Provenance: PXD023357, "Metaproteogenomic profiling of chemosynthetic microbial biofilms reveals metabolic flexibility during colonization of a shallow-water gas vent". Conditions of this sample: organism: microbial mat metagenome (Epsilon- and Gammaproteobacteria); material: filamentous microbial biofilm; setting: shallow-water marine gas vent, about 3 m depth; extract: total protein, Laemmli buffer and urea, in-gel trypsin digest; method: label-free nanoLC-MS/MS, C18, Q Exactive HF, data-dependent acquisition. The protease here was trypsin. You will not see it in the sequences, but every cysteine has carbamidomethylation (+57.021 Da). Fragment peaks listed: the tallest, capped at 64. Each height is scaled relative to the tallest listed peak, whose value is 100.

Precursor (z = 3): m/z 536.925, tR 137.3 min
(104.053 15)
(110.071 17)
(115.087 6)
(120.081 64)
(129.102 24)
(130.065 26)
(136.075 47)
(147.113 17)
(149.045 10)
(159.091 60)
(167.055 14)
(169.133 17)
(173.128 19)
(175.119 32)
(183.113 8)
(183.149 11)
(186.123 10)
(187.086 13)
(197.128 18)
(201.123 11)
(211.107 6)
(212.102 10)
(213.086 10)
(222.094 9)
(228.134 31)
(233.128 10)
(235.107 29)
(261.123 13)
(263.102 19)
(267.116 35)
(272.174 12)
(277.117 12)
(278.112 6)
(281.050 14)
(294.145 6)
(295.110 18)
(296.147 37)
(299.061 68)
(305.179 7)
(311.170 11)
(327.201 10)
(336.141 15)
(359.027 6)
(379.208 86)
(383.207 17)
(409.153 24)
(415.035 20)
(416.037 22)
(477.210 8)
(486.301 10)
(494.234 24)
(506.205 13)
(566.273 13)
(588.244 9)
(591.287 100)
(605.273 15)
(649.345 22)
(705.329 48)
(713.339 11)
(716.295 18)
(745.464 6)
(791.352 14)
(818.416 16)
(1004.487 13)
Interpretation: MYNPVWINPDGFR, probability 99%
Monoisotopic mass: 1607.7555 Da
Bond coverage: 10 of 12
Measured neutral mass: 1607.753 Da
Order not fixed by the main ion series: M1-Y2, G11-F12
Fragment ions: [(104.053, "immonium M"), (120.081, "immonium F"), (136.075, "immonium Y"), (159.091, "immonium W"), (169.133, "PV-CO internal"), (175.119, "y1"), (197.128, "PV internal"), (212.102, "NP internal"), (213.086, "PD internal"), (228.134, "IN internal"), (267.116, "a2"), (278.112, "YN internal"), (295.110, "b2"), (296.147, "y5++"), (311.170, "NPV internal"), (379.208, "y3"), (383.207, "PVW internal"), (409.153, "b3"), (477.210, "y4-NH3"), (494.234, "y4"), (506.205, "b4"), (588.244, "b5-NH3"), (591.287, "y5"), (605.273, "b5"), (705.329, "y6"), (791.352, "b6"), (818.416, "y7"), (1004.487, "y8")]